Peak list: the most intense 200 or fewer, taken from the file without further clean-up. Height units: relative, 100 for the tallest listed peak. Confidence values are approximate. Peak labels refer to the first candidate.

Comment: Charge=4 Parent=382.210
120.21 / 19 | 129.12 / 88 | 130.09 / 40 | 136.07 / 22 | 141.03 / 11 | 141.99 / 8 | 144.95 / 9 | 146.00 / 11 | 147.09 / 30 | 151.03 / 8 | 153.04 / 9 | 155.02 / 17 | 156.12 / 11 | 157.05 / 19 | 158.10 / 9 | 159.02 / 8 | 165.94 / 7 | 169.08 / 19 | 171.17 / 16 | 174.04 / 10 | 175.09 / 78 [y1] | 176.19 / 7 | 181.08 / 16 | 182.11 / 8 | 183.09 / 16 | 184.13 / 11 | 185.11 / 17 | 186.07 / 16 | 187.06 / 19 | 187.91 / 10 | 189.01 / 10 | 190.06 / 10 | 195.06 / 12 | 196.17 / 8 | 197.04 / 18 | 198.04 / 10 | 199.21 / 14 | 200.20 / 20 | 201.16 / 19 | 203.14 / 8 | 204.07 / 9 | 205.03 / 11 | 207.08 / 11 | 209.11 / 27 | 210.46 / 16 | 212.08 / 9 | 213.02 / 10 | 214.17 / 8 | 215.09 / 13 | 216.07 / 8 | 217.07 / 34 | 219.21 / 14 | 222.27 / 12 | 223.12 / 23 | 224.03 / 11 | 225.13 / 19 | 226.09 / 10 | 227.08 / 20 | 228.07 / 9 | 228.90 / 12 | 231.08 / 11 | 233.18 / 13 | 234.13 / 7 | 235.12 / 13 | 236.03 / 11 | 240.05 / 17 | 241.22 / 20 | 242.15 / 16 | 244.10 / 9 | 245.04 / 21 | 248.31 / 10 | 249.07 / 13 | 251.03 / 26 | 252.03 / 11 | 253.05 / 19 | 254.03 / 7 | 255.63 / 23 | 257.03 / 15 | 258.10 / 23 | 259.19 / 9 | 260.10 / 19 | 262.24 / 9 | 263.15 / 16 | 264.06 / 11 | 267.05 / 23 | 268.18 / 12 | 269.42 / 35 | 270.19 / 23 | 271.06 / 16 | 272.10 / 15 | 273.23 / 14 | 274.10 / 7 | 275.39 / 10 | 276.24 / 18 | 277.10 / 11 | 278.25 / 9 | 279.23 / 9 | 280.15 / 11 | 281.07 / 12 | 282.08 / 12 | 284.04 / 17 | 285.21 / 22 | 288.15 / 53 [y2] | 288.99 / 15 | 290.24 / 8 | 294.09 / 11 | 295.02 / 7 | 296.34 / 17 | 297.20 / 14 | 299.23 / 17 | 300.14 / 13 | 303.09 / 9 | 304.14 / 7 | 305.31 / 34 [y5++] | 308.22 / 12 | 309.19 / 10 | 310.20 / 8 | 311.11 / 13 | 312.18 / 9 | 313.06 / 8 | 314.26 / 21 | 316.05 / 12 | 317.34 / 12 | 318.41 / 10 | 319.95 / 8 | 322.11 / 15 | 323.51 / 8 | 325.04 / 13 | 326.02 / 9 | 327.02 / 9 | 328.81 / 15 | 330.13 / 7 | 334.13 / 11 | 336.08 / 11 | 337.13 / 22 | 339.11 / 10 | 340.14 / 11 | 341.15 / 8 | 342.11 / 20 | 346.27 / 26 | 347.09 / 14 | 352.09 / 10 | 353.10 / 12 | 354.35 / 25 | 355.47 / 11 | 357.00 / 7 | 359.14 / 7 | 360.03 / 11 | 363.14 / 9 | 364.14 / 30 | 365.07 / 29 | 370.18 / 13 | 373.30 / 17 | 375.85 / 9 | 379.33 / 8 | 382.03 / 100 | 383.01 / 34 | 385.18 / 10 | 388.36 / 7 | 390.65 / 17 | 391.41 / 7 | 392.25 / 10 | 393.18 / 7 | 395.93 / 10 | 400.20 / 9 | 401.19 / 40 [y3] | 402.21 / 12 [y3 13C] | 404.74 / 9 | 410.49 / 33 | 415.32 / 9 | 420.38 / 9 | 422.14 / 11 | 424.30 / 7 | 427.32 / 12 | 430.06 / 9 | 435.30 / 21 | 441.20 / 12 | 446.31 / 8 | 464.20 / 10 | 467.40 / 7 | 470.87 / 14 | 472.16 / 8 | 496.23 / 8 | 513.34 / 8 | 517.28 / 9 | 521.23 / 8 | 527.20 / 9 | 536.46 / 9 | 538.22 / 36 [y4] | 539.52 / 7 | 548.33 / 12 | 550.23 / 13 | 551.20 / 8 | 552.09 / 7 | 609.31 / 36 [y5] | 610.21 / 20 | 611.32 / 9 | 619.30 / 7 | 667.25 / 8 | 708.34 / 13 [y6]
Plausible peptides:
* GKQLM(ox)DEVAHLLR - 0.99
Molecular formula: C65H112N20O20S; Theoretical neutral mass: 1524.8082 Da; Share of listed intensity explained: 10%; Cleavages seen: 6 of 12; Source protein: Receptor-type tyrosine-protein phosphatase N2 (Ptprn2, Q63475); Protein positions: 515-527; Measured neutral mass: 1524.811 Da

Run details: The sample was taken from Rattus norvegicus. Which instrument? Orbitrap Fusion Lumos. Expect fragment mass errors of up to 0.5 m/z.